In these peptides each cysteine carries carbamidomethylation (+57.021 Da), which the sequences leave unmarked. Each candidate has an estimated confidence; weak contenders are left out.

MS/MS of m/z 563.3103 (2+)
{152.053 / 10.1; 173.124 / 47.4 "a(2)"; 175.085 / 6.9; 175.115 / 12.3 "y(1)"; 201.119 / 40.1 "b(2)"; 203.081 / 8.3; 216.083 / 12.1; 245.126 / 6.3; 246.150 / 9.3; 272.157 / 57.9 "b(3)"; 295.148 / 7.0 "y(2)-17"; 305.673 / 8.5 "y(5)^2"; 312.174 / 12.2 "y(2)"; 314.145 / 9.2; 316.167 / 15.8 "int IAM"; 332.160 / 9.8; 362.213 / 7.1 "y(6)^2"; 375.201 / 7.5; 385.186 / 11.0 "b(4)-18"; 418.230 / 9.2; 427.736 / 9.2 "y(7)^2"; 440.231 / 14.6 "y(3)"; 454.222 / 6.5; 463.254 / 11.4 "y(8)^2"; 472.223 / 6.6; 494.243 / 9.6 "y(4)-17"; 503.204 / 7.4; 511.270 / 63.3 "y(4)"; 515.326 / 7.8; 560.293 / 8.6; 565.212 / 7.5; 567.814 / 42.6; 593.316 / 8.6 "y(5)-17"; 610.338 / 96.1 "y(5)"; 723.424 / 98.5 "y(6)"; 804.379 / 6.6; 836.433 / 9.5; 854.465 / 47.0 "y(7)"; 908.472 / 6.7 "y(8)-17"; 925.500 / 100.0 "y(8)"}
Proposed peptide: SIAMLVAQHR
Assignment confidence: 99%
Molecular formula: C48H84N16O13S | Calculated monoisotopic mass: 1124.6124 Da | Precursor mass error: -5.7 ppm | Share of listed intensity explained: 78% | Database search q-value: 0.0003 | Protein: Tail tubular protein B (gp34, A9J7C0) | Observed mass: 1124.606 Da

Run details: Taxonomy: Pseudomonas phage LUZ19. Protease used: trypsin. The spectra were recorded on impact II.